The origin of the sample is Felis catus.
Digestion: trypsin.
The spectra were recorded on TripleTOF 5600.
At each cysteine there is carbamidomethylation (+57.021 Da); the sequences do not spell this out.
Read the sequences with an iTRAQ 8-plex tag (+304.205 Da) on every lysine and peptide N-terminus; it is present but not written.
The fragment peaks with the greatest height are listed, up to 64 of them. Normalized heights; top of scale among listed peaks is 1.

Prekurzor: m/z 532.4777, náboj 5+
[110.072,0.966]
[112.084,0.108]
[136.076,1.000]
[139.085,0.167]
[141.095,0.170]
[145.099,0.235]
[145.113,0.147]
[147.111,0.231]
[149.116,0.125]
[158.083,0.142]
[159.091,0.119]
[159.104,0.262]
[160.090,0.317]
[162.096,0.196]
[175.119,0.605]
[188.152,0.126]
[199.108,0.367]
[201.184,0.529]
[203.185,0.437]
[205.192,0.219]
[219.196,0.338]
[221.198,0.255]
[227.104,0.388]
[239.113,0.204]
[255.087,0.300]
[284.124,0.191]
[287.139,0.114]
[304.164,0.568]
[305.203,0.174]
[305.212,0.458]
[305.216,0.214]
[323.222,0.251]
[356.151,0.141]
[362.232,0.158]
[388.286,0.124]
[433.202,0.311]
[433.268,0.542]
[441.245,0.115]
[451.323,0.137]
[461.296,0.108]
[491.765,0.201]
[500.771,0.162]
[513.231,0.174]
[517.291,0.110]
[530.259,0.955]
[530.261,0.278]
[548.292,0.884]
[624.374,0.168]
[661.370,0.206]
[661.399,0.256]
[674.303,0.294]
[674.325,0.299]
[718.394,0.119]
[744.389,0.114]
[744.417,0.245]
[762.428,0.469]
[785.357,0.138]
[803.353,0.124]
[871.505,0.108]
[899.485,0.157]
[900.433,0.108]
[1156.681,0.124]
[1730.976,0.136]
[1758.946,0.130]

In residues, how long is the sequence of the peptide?
17 residues in total.

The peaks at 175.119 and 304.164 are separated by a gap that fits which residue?
A residue mass of 129.043, that of glutamate (E), matches the observed gap of 129.045.

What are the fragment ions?
110.072 → imm. H
136.076 → imm. Y
175.119 → y1
239.113 → int(TH)
284.124 → int(PEG)
287.139 → y2-NH3
304.164 → y2
305.212 → cleaved tag
433.202 → y3
433.268 → b1
441.245 → b5-H2O 2+
491.765 → b6-H2O 2+
500.771 → b6 2+
513.231 → y4-NH3
530.259 → y4
548.292 → b2
661.370 → b3
674.303 → y6
744.417 → b4-H2O
762.428 → b4
785.357 → y7-H2O
803.353 → y7
899.485 → b5
1758.946 → b9

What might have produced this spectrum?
{"QDITHTYKYPEGSPEER": "99%"}

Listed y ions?
y1, y2, y3, y4, y6 and y7.